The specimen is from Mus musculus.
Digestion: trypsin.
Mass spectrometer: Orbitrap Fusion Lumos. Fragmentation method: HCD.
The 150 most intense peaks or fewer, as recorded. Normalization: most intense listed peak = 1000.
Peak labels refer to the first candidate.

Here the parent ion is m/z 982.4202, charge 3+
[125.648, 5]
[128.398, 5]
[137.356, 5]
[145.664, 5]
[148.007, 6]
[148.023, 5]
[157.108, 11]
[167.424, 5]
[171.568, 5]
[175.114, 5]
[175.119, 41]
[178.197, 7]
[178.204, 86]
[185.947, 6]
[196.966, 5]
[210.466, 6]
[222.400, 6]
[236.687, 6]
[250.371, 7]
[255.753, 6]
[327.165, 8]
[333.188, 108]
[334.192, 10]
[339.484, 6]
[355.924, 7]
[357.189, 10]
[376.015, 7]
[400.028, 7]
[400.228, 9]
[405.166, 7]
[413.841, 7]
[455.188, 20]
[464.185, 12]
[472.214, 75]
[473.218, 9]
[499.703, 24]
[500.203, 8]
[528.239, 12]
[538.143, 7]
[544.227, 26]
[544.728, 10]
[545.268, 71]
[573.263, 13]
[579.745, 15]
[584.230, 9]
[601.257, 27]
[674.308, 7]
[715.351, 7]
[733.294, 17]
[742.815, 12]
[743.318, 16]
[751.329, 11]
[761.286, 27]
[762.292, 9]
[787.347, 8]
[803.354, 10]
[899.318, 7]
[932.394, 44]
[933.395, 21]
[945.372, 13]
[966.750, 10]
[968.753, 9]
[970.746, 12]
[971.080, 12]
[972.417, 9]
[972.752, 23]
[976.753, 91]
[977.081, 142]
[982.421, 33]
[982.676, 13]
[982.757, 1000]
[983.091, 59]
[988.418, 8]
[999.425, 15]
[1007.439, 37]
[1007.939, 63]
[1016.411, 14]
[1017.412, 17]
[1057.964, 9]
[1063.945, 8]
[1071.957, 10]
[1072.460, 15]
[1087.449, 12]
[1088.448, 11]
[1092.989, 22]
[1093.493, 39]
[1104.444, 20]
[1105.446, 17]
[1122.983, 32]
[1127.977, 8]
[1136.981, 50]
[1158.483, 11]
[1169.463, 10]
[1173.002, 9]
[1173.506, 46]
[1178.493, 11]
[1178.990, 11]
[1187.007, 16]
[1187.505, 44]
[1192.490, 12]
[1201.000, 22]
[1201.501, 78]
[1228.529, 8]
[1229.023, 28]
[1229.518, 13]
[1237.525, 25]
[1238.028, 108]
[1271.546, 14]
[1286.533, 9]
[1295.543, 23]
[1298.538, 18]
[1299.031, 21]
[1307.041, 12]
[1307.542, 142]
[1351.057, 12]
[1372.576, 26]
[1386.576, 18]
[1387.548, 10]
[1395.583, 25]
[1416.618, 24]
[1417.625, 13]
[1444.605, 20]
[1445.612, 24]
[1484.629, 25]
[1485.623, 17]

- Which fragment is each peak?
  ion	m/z
y(1) +R	175.12
y(3) +SA	333.19
y(5) +PD	545.27
y(6) +E	674.31
y(7) +E	803.35
y(8) +E	932.39
y(10) +GD	1104.44
y(14) 2+	751.33
y(23) 2+	1092.99
y(24) 2+ +C(cam)	1173.00
y(25) 2+ +E	1237.53
b(3) +RAE	357.19
b(4) +D	472.21
b(5) +E	601.26
b(6) +C(cam)	761.29
b(8) +PS	945.37
b(9) +A	1016.41
b(10) +A	1087.45
b(10) 2+	544.23
b(11) +A	1158.48
b(11) 2+	579.75
b(15)	1444.61
b(21) 2+	1007.44
b(22) 2+ +E	1071.96
b(24) 2+ +EE	1201.00
b(26) 2+ +PD	1307.04
y(1)-H2O	157.11
y(5)-NH3	528.24
y(13)-H2O	1386.58
y(14)-NH3	1484.63
y(14)-NH3 2+	742.82
y(25)-H2O 2+	1228.53
y(25)-NH3 2+	1229.02
y(26)-NH3 2+	1286.53
y(27)-NH3 2+	1351.06
b(4)-NH3	455.19
b(5)-NH3	584.23
b(8)-H2O 2+	464.19
b(9)-H2O 2+	499.70
b(13)-H2O	1298.54
b(24)-NH3 2+	1192.49
a(5)	573.26
a(6)	733.29
a(9)	988.42
a(15)	1416.62
parent-NH3 3+	976.75
parent 3+	982.42
internal PSAA	327.17
y(3) iso1	334.19
b(4) iso1	473.22
b(9)-H2O 2+ iso1	500.20
b(10) 2+ iso1	544.73
y(14)-NH3 2+ iso1	743.32
b(6) iso1	762.29
y(8) iso1	933.40
parent-NH3 3+ iso1	977.08
b(21) 2+ iso1	1007.94
b(9) iso1	1017.41
b(22) 2+ iso1	1072.46
b(10) iso1	1088.45
y(23) 2+ iso1	1093.49
y(10) iso1	1105.45
y(25)-NH3 2+ iso1	1229.52
a(15) iso1	1417.63
b(15) iso1	1445.61
y(14)-NH3 iso1	1485.62

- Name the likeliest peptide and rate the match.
  RAEDEC(cam)PSAAAASGAPGSRGDEEEPDSAR
How sure: secure, 99%